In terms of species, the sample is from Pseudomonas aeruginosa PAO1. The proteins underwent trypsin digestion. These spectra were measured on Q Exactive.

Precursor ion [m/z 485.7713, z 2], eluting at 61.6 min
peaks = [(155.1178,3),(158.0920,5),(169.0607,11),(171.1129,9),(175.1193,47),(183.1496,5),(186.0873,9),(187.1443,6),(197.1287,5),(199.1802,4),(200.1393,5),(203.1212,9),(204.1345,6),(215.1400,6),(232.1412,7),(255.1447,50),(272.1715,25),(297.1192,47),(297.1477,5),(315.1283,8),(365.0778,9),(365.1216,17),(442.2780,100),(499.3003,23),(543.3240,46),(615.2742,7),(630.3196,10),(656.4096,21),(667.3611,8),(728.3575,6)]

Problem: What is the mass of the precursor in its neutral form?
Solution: M = (m/z − 1.00728) × 2 = 969.528 Da.

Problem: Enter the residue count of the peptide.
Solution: Length: 9 residues.

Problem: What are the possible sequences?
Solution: EGQLTPLGR 98%

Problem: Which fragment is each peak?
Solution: 158.0920 (y1-NH3) | 169.0607 (b2-H2O) | 171.1129 (int LG) | 175.1193 (y1) | 186.0873 (int GQ) | 187.1443 (int LT-CO) | 197.1287 (int LT-H2O) | 215.1400 (int LT) | 232.1412 (y2) | 297.1192 (b3-H2O) | 315.1283 (b3) | 442.2780 (y4) | 543.3240 (y5) | 656.4096 (y6)

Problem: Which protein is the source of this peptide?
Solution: RNA helicase (PA3297, Q9HYU6), residues 485 to 493.

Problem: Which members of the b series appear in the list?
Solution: b3.

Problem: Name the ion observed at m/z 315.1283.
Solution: m/z 315.1283, ion b3, the first 3 residues (EGQ), charge 1+.

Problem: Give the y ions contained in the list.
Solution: y1, y2, y4, y5 and y6.